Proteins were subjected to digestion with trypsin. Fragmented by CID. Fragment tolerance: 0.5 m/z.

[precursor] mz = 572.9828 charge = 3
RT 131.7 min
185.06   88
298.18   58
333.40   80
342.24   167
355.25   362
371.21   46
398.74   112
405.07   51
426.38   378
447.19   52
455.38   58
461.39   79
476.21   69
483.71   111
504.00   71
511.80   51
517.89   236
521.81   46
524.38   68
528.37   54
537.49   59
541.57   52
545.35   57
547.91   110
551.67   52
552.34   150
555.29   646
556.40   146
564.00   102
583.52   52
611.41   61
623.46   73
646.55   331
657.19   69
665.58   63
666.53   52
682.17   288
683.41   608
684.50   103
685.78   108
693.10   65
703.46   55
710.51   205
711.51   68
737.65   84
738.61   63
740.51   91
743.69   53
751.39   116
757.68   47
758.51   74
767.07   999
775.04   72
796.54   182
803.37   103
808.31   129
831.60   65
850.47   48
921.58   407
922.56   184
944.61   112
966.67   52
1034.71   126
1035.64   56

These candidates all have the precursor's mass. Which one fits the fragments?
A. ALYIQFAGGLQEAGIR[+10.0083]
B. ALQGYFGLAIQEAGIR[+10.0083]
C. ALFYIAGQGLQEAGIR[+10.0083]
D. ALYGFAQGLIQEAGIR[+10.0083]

D fits best. Matched b and y ions by option: 15 for A, 14 for B, 14 for C and 24 for D.

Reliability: 0.99
Marked peaks:
185.06,y1 or b2
298.18,y2
342.24,y6 2+
355.25,y3
398.74,y7 2+
426.38,y4
455.38,y8 2+
461.39,b9 2+
483.71,y9 2+
517.89,b10 2+
547.91,y10 2+
552.34,b5
555.29,y5
556.40,y5 13C
583.52,y11 2+
623.46,b6
646.55,b12 2+
682.17,b13 2+
683.41,y6
684.50,y6 13C
685.78,y13 2+
710.51,b14 2+
751.39,b7
767.07,y14 2+ or b15 2+
796.54,y7
808.31,b8
921.58,b9
922.56,b9 13C
966.67,y9
1034.71,b10
1035.64,b10 13C